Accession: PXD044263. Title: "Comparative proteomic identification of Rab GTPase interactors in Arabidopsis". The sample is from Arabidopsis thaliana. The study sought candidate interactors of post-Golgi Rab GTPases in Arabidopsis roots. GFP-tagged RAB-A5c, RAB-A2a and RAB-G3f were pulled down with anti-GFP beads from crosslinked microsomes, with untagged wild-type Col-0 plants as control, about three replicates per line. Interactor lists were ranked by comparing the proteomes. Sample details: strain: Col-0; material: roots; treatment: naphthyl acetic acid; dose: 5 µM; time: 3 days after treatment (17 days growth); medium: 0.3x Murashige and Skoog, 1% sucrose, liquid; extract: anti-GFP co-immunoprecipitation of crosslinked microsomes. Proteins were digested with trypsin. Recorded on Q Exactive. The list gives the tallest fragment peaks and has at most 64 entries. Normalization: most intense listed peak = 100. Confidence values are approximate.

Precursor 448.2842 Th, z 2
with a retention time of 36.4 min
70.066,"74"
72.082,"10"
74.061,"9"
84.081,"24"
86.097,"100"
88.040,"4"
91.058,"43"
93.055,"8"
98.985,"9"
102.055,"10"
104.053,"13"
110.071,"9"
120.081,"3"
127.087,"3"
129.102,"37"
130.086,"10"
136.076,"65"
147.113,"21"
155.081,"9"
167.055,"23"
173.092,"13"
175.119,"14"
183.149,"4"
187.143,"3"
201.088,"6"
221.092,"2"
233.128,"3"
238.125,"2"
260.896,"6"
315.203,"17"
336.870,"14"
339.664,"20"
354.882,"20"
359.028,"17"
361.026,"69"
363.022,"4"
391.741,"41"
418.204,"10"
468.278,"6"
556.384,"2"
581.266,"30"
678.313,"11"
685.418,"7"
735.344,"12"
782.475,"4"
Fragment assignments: 86.097: immonium L/I, 70.066: immonium P, 391.741: y7²⁺, 129.102: y1-H2O, 84.081: immonium K-NH3, 147.113: y1, 315.203: y3, 102.055: immonium E, 130.086: y1-NH3, 685.418: y6, 468.278: b4, 782.475: y7, 183.149: a2, 556.384: y5
Match: IPEKLPAK (confidence 98%)
Modifications: none; Elemental formula: C42H74N10O11; Share of listed intensity explained: 43%; Bonds covered: 6 of 7; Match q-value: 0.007; Neutral mass: 894.554 Da